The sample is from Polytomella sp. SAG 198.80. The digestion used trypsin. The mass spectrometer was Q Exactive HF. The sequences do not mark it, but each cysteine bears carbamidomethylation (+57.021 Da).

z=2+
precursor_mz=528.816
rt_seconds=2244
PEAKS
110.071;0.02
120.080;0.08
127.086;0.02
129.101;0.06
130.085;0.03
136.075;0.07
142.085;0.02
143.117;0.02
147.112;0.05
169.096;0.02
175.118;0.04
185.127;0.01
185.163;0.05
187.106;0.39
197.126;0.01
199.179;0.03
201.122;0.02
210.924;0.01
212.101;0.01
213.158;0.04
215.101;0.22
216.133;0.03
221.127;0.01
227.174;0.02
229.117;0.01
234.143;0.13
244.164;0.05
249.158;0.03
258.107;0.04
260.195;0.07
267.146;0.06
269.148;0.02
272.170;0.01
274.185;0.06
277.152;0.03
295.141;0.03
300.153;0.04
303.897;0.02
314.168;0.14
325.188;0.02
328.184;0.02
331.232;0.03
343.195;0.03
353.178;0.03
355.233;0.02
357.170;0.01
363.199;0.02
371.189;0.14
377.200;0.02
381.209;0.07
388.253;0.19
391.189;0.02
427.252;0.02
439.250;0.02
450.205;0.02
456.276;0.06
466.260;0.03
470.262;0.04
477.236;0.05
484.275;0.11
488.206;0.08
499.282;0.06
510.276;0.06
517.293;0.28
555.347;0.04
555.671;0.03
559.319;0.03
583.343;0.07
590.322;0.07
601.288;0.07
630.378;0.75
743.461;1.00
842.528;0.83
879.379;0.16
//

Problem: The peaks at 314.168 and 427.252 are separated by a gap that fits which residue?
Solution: The spacing of 113.084 matches leucine or isoleucine (L/I), whose residue mass is 113.084.

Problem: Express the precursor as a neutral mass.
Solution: Using (m/z − 1.00728) × 2, the mass is 1055.617 Da.

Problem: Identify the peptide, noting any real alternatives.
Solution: DVVLLEGALK
Reliability: 99%
Alternative assignments: none

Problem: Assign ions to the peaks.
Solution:
| m/z | ion |
|---|---|
| 129.101 | y(1)-H2O |
| 130.085 | y(1)-NH3 |
| 147.112 | y(1) |
| 185.127 | int. AL |
| 185.163 | int. VL-CO |
| 187.106 | a(2) |
| 199.179 | int. LL-CO |
| 213.158 | int. VL |
| 215.101 | b(2) |
| 227.174 | int. LL |
| 258.107 | int. EGA |
| 260.195 | y(2) |
| 300.153 | int. LEG |
| 314.168 | b(3) |
| 331.232 | y(3) |
| 371.189 | int. LEGA |
| 388.253 | y(4) |
| 427.252 | b(4) |
| 499.282 | y(5)-H2O |
| 517.293 | y(5) |
| 630.378 | y(6) |
| 743.461 | y(7) |
| 842.528 | y(8) |